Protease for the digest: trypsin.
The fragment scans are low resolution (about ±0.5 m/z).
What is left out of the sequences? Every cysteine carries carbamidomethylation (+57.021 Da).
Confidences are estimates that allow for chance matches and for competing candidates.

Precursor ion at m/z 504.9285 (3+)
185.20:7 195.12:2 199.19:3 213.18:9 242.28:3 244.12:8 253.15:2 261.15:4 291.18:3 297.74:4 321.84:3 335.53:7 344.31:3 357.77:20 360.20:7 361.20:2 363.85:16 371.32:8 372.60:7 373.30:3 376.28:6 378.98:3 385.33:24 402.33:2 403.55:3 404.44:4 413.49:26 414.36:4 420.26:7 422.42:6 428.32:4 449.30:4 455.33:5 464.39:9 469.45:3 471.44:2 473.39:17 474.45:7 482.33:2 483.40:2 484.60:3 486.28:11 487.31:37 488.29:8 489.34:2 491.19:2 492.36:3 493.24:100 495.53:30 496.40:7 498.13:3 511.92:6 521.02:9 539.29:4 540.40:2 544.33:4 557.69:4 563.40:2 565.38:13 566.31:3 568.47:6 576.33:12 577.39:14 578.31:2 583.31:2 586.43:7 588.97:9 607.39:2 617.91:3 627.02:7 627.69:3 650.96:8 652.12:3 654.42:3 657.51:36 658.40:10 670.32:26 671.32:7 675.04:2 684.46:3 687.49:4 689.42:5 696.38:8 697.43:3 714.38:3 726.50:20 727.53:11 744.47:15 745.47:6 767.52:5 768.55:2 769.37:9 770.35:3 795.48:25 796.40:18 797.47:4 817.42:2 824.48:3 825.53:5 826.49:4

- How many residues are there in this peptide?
  15 amino acid residues.

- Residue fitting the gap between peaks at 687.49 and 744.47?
  The gap comes to 56.98. The residue that fits is glycine (G), residue mass 57.02.

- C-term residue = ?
  K, that is, lysine.

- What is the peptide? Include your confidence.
  GHTEGGMVGTIIVNK (99%)

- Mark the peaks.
  261.15: y2 +NK | 360.20: y3 +V | 473.39: y4 +I | 586.43: y5 +I | 687.49: y6 +T | 744.47: y7 +G | 487.31: y9++ +MV | 486.28: y14+++ | 195.12: b2 +GH | 213.18: b4++ +TE | 482.33: b5 +G | 539.29: b6 +G | 670.32: b7 +M | 769.37: b8 +V | 385.33: b8++ | 464.39: b10++ +GT | 521.02: b11++ +I | 577.39: b12++ +I | 650.96: y13-H2O++ | 413.49: y8-H2O++ or b9++ | 361.20: y3 M+1 | 474.45: y4 M+1 | 671.32: b7 M+1 | 745.47: y7 M+1 | 770.35: b8 M+1

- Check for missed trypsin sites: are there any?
  No missed cleavages.

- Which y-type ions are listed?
  y2, y3, y4, y5, y6, y7, y9 and y14.